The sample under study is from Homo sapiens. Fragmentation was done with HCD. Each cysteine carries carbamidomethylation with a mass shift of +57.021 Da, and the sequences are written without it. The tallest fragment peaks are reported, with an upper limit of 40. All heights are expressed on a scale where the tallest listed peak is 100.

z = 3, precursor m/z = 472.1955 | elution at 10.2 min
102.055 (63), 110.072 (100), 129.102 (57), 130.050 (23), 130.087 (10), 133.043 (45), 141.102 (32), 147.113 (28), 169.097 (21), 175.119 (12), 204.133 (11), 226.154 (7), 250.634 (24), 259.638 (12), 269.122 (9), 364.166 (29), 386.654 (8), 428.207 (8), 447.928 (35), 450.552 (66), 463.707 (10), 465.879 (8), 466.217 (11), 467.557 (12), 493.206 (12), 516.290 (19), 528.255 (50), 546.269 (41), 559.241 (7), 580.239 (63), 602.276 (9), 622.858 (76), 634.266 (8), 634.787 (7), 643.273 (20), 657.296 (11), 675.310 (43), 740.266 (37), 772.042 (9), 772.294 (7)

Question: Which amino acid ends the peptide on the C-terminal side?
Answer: K, lysine.

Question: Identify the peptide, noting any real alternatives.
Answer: ERPYECSECGK (0.99)

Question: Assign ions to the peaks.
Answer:
ion	m/z
y1	147.113
y2	204.133
y3	364.166
y4	493.206
y5	580.239
y6	740.266
y10²⁺	643.273
b4	546.269
b5	675.310
y1-H2O	129.102
y1-NH3	130.087
y10-H2O²⁺	634.266
b2-NH3	269.122
b4-H2O	528.255
b5-H2O	657.296
a1	102.055
imm. C(cam)	133.043